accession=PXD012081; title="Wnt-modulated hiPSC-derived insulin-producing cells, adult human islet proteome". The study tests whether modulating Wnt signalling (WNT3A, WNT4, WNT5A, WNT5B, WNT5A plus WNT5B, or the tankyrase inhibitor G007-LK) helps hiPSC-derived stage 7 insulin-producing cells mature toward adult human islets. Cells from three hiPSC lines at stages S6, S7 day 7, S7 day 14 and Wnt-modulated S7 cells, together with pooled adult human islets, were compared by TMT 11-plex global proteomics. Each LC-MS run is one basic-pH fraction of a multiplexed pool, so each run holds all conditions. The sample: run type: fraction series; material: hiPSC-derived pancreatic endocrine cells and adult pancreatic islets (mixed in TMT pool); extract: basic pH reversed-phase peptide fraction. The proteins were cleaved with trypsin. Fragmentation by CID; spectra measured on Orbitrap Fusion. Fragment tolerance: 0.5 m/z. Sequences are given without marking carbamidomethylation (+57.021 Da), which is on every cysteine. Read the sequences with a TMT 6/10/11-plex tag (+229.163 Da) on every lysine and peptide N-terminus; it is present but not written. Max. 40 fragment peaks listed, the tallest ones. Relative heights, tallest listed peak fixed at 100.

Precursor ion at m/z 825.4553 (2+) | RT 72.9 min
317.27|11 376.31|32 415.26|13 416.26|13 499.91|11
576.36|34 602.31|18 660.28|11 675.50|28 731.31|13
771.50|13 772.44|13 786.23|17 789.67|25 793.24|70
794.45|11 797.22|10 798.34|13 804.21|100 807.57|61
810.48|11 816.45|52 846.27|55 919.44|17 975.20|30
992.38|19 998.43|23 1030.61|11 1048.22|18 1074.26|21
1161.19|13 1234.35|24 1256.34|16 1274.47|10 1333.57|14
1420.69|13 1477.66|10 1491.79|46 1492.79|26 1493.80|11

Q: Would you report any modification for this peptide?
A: No.

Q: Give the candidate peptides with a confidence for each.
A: SVGEEDEVSIK [confident, 99%]

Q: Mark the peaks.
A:
  376.31 y1 +K
  576.36 y3 +SI
  675.50 y4 +V
  804.21 y5 +E
  919.44 y6 +D
  1048.22 y7 +E
  1234.35 y9 +GE
  1333.57 y10 +V
  317.27 b1 +S
  416.26 b2 +V
  602.31 b4 +GE
  731.31 b5 +E
  846.27 b6 +D
  975.20 b7 +E
  1074.26 b8 +V
  1161.19 b9 +S
  1274.47 b10 +I
  816.45 p-H2O^2+

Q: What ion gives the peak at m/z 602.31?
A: m/z 602.31: b4, the first 4 residues (SVGE), charge 1+.